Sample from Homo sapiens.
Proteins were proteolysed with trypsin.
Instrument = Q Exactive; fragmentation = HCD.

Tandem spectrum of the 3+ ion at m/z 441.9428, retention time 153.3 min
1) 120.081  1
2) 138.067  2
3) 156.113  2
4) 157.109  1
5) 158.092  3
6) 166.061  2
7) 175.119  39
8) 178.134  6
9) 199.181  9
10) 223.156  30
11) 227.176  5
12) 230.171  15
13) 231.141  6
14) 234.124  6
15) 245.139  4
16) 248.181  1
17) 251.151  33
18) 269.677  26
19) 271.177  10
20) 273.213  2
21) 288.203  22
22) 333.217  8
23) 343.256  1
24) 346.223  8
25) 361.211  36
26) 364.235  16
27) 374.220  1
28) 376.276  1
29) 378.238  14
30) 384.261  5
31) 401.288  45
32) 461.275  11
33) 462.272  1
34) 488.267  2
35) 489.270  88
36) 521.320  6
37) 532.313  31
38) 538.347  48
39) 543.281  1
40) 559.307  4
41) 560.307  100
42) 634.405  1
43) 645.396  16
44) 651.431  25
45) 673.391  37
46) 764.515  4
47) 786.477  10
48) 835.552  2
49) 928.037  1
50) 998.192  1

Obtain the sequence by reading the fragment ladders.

The neutral mass calculated from the precursor m/z 441.9428 and charge 3+ is 1322.807 Da.

y series, reading in from the C-terminus, initial value water plus a proton (19.018):
y1 175.119: +156.101 = R
y2 288.203: +113.084 = L/I
y3 401.288: +113.085 = L/I
y4 538.347: +137.059 = H
y5 651.431: +113.084 = L/I
y6 764.515: +113.084 = L/I
y7 835.552: +71.037 = A
Subtracting the last y ion from MH+: 488.26 = a mass that would fit C(+57.02) + V, or M + Q, after taking off the terminal +229.16

The b series goes from the N-terminus, and its starting value is a proton (1.007):
b1 361.211: +360.204 = M with the terminal +229.16
b2 489.270: +128.059 = Q
b3 560.307: +71.037 = A
b4 673.391: +113.084 = L/I
b5 786.477: +113.086 = L/I

The peptide assignment is [TMT6plex]-MQALLHIIR, for which the calculated mass is 1322.806 Da. The ladders do not distinguish L from I.

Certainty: 99%
Ions assigned: 175.119 [y1], 288.203 [y2], 401.288 [y3], 538.347 [y4], 269.677 [y4++], 651.431 [y5], 764.515 [y6], 835.552 [y7], 361.211 [b1], 489.270 [b2], 560.307 [b3], 673.391 [b4], 786.477 [b5], 462.272 [b6++], 157.109 [y1-H2O], 158.092 [y1-NH3], 271.177 [y2-NH3], 384.261 [y3-NH3], 521.320 [y4-NH3], 634.405 [y5-NH3], 543.281 [b3-NH3], 333.217 [a1], 461.275 [a2], 532.313 [a3], 645.396 [a4], 199.181 [int(LL-CO)], 223.156 [int(LH-CO)], 227.176 [int(LL)], 251.151 [int(LH)], 364.235 [int(LLH)], 230.171 [whole tag]